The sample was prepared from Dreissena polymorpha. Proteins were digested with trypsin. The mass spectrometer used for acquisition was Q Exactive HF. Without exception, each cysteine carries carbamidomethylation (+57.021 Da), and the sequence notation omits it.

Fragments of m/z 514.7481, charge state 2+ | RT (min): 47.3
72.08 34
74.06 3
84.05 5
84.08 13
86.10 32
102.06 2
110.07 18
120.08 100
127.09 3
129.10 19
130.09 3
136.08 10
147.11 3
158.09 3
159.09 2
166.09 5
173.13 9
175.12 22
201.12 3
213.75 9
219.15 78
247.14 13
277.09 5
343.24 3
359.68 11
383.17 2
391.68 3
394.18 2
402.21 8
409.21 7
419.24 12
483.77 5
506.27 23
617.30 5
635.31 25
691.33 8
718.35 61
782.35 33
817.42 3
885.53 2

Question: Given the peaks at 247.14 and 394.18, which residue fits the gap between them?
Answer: The spacing comes out at 147.04. That corresponds to methionine (M) with oxidation, residue mass 147.04.

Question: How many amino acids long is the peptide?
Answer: It contains 8 residues.

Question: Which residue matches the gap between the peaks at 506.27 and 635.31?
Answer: Here the gap is 129.04, a match for glutamate (E) with its residue mass of 129.04.

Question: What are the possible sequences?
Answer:
1. FVM(ox)ESPFR | near certain

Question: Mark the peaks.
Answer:
120.08: imm(F)
219.15: a2
718.35: y6-CH4SO
72.08: imm(V)
782.35: y6
635.31: y5
506.27: y4
175.12: y1
247.14: b2
419.24: y3
359.68: y6-CH4SO++
402.21: y3-NH3
617.30: y5-H2O
277.09: internal-M(ox)E
84.05: imm(E-H2O)
158.09: y1-NH3
817.42: y7-CH4SO
391.68: y6++
102.06: imm(E)
383.17: y6-NH3++
394.18: b3